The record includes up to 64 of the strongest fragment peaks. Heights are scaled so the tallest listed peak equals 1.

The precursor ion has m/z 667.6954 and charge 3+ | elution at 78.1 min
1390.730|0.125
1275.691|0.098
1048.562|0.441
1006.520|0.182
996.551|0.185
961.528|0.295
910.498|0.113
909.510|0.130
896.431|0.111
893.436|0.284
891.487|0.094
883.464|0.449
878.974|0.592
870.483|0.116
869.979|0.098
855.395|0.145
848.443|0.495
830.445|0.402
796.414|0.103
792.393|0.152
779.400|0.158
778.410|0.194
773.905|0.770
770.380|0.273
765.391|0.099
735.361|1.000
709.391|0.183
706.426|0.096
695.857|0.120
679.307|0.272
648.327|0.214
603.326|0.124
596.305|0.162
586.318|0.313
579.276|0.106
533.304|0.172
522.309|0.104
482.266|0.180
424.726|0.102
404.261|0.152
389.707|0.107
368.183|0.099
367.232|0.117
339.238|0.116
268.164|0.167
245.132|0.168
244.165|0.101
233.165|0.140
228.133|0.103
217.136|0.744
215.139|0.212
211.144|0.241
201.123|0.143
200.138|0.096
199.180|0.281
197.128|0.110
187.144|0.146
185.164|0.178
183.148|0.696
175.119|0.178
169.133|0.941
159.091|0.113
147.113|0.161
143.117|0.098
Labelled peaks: 147.113 -> y(1), 183.148 -> int. PL-CO, 200.138 -> int. NL-CO, 201.123 -> int. LS, 211.144 -> int. PL, 217.136 -> a(2), 228.133 -> int. NL, 245.132 -> b(2), 268.164 -> int. PLG, 367.232 -> int. PLGV, 368.183 -> y(6)²⁺, 404.261 -> y(3), 424.726 -> y(7)²⁺, 533.304 -> y(4), 586.318 -> y(16)³⁺, 596.305 -> int. PLGVDN, 648.327 -> y(5), 695.857 -> y(12)²⁺, 735.361 -> y(6), 765.391 -> y(14)-NH3²⁺, 773.905 -> y(14)²⁺, 830.445 -> y(15)²⁺, 848.443 -> y(7), 878.974 -> y(16)²⁺, 961.528 -> y(8), 1048.562 -> y(9), 1275.691 -> y(11)
Proposed sequence: LMPLGVDNLSLISDETRK
Confidence: confident
Alternative assignments: n/a
Molecular formula: C86H149N23O29S | Mass error: +1.6 ppm | Intensity explained: 55% | Observed mass: 2000.064 Da | Order taken from the database: L1-M2, G5-V6, N8-L9, T16-R17

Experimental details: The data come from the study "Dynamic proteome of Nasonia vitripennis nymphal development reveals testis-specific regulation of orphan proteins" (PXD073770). Organism(s): Nasonia vitripennis. The proteins underwent trypsin digestion. Which instrument? Q Exactive HF.